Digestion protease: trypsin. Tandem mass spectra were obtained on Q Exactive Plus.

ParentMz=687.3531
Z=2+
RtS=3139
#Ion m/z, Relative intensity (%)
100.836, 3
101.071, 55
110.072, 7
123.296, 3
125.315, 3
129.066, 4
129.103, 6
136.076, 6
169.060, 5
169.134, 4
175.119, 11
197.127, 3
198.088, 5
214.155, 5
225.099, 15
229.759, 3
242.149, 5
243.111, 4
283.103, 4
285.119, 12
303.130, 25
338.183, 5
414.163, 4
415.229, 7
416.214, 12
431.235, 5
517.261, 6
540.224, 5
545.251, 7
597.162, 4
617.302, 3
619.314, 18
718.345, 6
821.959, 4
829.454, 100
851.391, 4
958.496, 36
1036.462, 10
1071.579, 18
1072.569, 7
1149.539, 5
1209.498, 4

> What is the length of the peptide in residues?
It has 12 residues.

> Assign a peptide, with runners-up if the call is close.
SSQIEPISTQQR (confidence 0.99)

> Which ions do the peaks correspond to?
- imm(Q), 101.071
- y1, 175.119
- internal-QI-CO, 214.155
- internal-QI, 242.149
- b3-H2O, 285.119
- b3, 303.130
- y7²⁺, 415.229
- b4, 416.214
- y3, 431.235
- a5, 517.261
- b5, 545.251
- y5, 619.314
- y7, 829.454
- y8, 958.496
- y9, 1071.579

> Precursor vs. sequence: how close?
Expected m/z 687.3546; deviation -2.2 ppm.

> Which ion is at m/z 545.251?
The peak at m/z 545.251 comes from b5, that is, the first 5 residues (SSQIE), charge 1+.